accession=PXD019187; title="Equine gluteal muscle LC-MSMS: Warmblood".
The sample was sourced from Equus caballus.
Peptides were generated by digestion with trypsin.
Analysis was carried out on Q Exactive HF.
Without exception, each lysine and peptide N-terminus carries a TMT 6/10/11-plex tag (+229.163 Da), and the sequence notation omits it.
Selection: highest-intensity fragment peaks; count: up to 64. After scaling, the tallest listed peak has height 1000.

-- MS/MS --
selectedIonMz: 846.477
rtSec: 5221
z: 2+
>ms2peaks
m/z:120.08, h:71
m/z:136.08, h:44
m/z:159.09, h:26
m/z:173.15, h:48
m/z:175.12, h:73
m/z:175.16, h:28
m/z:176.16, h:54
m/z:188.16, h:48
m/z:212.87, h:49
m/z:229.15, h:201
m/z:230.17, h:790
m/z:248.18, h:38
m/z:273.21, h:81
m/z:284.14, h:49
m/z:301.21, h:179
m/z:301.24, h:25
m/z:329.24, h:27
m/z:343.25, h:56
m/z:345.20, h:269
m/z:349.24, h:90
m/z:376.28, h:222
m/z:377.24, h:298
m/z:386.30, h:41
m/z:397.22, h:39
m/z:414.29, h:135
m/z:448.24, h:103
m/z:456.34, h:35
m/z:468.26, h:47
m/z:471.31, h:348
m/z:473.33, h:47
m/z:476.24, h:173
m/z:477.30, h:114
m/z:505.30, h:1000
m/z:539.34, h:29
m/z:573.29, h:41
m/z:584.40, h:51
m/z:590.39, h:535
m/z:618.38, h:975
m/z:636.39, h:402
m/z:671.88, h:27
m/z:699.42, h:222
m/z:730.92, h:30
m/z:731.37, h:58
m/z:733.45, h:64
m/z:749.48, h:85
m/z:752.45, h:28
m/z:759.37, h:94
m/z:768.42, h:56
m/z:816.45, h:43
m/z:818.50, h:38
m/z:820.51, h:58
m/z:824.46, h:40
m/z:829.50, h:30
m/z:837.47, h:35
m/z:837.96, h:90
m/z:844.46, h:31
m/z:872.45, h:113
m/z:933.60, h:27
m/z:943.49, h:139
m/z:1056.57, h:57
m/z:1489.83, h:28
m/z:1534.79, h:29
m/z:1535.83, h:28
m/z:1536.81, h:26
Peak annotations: 376.28 (y1 +K), 539.34 (y2 +Y), 636.39 (y3 +P), 749.48 (y4 +L), 820.51 (y5 +A), 933.60 (y6 +L), 345.20 (b1 +D), 476.24 (b2 +M), 573.29 (b3 +P), 759.37 (b4 +W), 872.45 (b5 +L), 943.49 (b6 +A), 1056.57 (b7 +L), 618.38 (y3-H2O), 448.24 (a2), 731.37 (a4), 844.46 (a5), 397.22 (internal PWL), 468.26 (internal PWLA), 136.08 (immonium Y), 159.09 (immonium W), 230.17 (cleaved tag)
Putative IDs:
1. DMPWLALPYK | 99%
Matched intensity: 46%
From protein: Nucleoredoxin (NXN, A0A3Q2H033)
Residues: 110-119
Organism: Equus caballus
Observed mass: 1690.939 Da
Residues the ladder does not order: none